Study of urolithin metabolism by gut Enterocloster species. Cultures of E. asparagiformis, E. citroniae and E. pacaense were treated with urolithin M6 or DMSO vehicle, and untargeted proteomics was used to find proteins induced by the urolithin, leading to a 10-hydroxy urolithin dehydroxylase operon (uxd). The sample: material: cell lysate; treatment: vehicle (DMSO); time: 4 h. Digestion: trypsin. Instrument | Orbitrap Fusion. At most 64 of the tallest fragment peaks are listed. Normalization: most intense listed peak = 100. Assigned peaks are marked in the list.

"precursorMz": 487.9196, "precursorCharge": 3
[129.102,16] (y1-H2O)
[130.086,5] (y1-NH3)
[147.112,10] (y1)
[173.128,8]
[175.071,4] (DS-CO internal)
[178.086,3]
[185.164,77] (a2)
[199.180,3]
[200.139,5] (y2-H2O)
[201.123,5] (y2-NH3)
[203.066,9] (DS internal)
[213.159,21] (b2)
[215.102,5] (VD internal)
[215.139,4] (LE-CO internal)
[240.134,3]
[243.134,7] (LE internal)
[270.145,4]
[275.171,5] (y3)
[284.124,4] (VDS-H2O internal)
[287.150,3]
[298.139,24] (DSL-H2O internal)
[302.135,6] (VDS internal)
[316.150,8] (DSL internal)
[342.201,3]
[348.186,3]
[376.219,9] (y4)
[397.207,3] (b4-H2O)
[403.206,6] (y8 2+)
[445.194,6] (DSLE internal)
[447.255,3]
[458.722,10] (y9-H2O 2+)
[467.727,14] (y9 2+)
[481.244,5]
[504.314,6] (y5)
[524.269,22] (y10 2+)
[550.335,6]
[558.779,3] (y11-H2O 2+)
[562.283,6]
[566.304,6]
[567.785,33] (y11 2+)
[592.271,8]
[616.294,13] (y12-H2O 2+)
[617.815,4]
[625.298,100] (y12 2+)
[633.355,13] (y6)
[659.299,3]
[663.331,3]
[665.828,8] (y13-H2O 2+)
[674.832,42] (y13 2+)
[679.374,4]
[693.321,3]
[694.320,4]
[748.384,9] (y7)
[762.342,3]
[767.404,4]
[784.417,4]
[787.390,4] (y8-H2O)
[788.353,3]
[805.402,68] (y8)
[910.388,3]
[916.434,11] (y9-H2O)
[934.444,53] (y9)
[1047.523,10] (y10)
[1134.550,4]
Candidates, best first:
1. IVDSLEGDEKTGAK (0.99)
PTMs: none; Theoretical neutral mass: 1460.7359 Da; Mass error: +0.8 ppm; Intensity explained: 86%; Backbone bonds with an ion: 12 of 13; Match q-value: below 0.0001; Protein match: Chaperonin GroEL (groL, A0ABV1DBK4); Protein positions: 427-440; Precursor neutral mass: 1460.737 Da